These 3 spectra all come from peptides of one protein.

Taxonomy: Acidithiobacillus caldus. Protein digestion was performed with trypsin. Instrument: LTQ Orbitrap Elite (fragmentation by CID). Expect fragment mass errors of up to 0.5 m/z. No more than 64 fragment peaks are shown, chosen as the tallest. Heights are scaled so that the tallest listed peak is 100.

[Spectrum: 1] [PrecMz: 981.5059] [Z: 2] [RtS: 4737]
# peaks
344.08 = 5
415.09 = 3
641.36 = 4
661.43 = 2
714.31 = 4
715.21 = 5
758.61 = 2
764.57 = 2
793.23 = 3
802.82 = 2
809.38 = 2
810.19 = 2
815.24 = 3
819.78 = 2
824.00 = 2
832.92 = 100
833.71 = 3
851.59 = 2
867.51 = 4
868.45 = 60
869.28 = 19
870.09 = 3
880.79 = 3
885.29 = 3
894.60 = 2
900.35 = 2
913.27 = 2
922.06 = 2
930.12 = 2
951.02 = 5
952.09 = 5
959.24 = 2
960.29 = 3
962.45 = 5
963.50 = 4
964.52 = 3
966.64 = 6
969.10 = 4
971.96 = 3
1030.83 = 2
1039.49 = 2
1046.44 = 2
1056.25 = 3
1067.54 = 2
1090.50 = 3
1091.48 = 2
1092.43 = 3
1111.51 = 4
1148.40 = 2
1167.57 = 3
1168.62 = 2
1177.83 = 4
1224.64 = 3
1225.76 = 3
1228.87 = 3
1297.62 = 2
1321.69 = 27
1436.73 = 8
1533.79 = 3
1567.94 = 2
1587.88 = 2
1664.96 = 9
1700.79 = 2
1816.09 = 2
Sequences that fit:
- LLAPMDPLESMEFLLDK (high, 99%)
Peak labels: y14++ at 832.92, y15++ at 868.45, y11 at 1321.69, y14 at 1664.96, y12 at 1436.73, b9-H2O at 962.45, y9 at 1111.51, b6 at 641.36, y10 at 1224.64, b10 at 1067.54, a10 at 1039.49, b8 at 851.59, y6 at 764.57, b15 at 1700.79, b14 at 1587.88

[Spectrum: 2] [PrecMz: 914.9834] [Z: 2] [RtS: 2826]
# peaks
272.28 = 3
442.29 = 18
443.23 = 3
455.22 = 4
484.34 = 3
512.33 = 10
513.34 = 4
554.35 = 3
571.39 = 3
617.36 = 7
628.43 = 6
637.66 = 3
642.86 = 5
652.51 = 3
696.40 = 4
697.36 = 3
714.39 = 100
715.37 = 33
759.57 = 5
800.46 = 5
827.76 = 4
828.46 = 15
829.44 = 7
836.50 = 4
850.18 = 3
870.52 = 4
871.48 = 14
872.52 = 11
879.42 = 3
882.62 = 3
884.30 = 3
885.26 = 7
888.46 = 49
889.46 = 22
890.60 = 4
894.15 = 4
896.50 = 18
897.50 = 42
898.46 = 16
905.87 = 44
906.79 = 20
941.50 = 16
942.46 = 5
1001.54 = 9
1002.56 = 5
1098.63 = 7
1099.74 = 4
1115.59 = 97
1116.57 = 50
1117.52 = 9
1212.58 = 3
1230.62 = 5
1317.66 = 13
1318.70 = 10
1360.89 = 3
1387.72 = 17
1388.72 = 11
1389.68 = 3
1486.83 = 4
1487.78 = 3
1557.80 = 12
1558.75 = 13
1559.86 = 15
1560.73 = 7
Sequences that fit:
- LRLESDNIPYGEVAPR (high, 99%)
Peak labels: b6 at 714.39, y10 at 1115.59, y10 isotope at 1116.57, y8 at 888.46, prec-H2O++ at 905.87, b6 isotope at 715.37, y8 isotope at 889.46, y4 at 442.29, b12 at 1387.72, b8 at 941.50, y14 at 1559.86, b7 at 828.46, y8-NH3 at 871.48, y12 at 1317.66, b14 isotope at 1558.75, b14 at 1557.80, b12 isotope at 1388.72, b4 at 512.33, y12 isotope at 1318.70, y9 at 1001.54, y10-NH3 at 1098.63, y14 isotope at 1560.73, b7 isotope at 829.44, y6 at 628.43, a7 at 800.46, b8 isotope at 942.46, y9 isotope at 1002.56, y10-NH3 isotope at 1099.74, b13 at 1486.83, b6-H2O at 696.40, b4 isotope at 513.34, y8-H2O at 870.52, y4 isotope at 443.23, y11-H2O at 1212.58, y5-NH3 at 554.35, y2 at 272.28, a4 at 484.34, b13 isotope at 1487.78

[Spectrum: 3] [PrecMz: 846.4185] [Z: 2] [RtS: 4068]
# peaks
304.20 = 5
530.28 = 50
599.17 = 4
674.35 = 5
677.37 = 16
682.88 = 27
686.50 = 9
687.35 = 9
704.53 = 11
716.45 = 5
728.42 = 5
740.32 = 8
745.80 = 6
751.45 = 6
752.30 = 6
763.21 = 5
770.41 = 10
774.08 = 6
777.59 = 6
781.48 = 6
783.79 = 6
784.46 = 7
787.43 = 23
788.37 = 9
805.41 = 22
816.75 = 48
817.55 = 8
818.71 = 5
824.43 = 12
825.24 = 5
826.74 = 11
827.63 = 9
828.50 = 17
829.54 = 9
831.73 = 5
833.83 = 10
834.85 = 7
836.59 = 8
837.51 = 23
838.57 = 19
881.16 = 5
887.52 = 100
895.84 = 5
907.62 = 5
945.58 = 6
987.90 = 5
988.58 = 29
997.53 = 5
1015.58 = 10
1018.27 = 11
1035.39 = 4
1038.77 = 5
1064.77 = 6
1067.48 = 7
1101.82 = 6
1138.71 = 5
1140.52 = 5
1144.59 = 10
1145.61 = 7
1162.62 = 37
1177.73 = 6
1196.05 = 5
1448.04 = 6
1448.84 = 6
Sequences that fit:
- VNFDDLTPLFPEER (high, 99%)
Peak labels: y7 at 887.52, y4 at 530.28, b10 at 1162.62, y8 at 988.58, b7-H2O at 787.43, prec-H2O++ at 837.51, b7 at 805.41, y5 at 677.37, b6 at 704.53, b10-H2O at 1144.59, b9 at 1015.58, b6-H2O at 686.50, y2 at 304.20, b9-H2O at 997.53

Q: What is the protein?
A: Transcription termination factor Rho (rho, A0A1E7YK92).

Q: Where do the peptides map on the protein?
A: VNFDDLTPLFPEER (131-144), LRLESDNIPYGEVAPR (145-160), LLAPMDPLESMEFLLDK (386-402).

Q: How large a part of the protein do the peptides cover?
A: Residue count: 47 covered of 418 total (11%).